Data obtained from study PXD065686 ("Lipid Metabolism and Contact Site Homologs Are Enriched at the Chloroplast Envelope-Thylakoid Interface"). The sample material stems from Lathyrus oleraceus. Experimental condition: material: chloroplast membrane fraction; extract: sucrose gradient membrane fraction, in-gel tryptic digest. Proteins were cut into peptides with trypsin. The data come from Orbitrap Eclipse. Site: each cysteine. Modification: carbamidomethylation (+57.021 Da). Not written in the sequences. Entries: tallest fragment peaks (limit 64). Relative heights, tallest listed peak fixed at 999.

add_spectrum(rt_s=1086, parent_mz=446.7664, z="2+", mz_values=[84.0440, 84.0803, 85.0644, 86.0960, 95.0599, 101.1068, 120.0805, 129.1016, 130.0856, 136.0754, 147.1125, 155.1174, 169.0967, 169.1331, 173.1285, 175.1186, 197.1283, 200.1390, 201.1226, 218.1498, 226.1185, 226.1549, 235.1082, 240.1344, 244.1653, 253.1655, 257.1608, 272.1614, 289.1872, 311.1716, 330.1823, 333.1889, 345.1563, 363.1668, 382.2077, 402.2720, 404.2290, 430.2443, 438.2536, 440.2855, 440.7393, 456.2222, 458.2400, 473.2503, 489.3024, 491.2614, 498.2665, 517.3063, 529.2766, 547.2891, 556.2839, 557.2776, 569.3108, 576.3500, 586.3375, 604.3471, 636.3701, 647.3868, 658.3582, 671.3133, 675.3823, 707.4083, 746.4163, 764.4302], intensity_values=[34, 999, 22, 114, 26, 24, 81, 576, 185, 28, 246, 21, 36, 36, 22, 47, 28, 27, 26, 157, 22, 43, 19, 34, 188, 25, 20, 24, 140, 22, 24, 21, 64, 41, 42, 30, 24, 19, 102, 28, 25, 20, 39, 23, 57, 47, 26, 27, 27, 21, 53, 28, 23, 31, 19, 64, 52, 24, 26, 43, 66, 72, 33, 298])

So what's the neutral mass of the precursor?
It comes to 891.518 Da, via (m/z − 1.00728) × 2.

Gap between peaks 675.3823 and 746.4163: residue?
The step is 71.0340; alanine (A) has residue mass 71.0371 and matches it.

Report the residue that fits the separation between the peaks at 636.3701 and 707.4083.
A residue mass of 71.0371, that of alanine (A), matches the observed gap of 71.0382.

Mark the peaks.
84.08: imm K-NH3
86.10: imm L/I
101.11: a1
120.08: imm F
129.10: y1-H2O
130.09: y1-NH3
147.11: y1
169.10: b2-NH3
200.14: y2-H2O
201.12: y2-NH3
218.15: y2
235.11: internal-FS
240.13: b3-NH3
257.16: b3
272.16: y3-NH3
289.19: y3
363.17: internal-GAFS
402.27: y4
404.23: b4
438.25: precursor-NH3²⁺
473.25: b5-H2O
489.30: y5
491.26: b5
576.35: a6
586.34: b6-H2O
604.35: b6
636.37: y6
647.39: a7
658.36: b7-NH3
675.38: b7
707.41: y7
746.42: b8
764.43: y8

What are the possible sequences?
KGAFSIAAK
Assignment confidence: confident